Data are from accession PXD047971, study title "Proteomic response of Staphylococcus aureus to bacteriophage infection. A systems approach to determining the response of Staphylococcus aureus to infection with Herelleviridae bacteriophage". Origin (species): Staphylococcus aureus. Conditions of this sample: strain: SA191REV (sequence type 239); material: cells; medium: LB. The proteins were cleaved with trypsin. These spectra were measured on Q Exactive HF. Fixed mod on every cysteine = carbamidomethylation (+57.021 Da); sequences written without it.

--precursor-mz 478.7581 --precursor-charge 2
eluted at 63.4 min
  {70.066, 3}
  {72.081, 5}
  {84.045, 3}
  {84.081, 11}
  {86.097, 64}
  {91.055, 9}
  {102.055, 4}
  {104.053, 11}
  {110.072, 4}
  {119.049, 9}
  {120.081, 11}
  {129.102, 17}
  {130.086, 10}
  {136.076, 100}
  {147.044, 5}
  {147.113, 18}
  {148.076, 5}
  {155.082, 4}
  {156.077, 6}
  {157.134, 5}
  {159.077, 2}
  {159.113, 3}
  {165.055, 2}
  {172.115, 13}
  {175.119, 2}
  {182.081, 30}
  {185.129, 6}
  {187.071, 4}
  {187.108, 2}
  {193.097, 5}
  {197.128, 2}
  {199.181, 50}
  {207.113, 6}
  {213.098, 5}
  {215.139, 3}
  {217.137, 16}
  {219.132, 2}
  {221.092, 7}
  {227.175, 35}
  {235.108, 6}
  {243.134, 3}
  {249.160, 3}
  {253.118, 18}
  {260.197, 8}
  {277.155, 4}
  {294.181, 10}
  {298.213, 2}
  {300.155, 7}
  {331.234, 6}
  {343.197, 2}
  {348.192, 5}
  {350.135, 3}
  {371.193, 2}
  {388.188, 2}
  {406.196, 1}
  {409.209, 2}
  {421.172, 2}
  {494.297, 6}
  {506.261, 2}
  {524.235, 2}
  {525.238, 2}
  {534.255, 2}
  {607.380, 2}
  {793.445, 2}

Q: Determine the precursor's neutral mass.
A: 955.502 Da, calculated as (m/z − 1.00728) × 2.

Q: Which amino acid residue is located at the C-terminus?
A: Residue: lysine (K).

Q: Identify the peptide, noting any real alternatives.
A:
- YGEIYALK, probability 99%

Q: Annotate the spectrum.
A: 147.113 y1, 260.197 y2, 331.234 y3, 494.297 y4, 607.380 y5, 793.445 y7, 221.092 b2, 350.135 b3, 129.102 y1-H2O, 130.086 y1-NH3, 193.097 a2, 300.155 int. GEI, 348.192 int. IYA, 388.188 int. EIY-H2O, 406.196 int. EIY, 84.045 immonium E-H2O, 84.081 immonium K-NH3, 86.097 immonium L/I, 102.055 immonium E, 136.076 immonium Y

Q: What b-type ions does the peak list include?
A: b2 and b3.

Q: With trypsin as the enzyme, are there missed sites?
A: Zero missed sites.

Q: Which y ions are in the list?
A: y1, y2, y3, y4, y5 and y7.

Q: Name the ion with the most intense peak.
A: It is immonium Y at m/z 136.076: the immonium ion of tyrosine.